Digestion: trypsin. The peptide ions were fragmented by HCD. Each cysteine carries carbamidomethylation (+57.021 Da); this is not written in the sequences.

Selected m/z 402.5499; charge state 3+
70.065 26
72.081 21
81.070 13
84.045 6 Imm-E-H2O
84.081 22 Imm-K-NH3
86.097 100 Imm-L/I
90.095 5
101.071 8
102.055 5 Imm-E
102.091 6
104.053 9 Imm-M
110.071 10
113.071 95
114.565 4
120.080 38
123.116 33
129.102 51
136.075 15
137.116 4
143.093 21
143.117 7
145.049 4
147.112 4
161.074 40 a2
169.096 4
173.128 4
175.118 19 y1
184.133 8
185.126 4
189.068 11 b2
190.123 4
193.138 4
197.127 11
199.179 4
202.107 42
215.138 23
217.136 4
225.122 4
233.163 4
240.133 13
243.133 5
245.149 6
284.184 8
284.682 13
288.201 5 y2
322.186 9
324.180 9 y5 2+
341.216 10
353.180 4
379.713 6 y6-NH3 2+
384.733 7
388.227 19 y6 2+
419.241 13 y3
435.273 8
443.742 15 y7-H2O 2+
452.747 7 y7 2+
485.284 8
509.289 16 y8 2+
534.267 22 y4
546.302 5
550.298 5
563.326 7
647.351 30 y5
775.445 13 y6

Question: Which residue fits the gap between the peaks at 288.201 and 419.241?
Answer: Taking the difference yields 131.040, in agreement with methionine (M), residue mass 131.040.

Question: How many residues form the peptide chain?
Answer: Number of residues: 10.

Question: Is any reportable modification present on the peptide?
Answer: The answer is no.

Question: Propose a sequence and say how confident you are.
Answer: GMLEKIDMIR
Confidence: near certain

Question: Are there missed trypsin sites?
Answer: Yes, 1: after K5.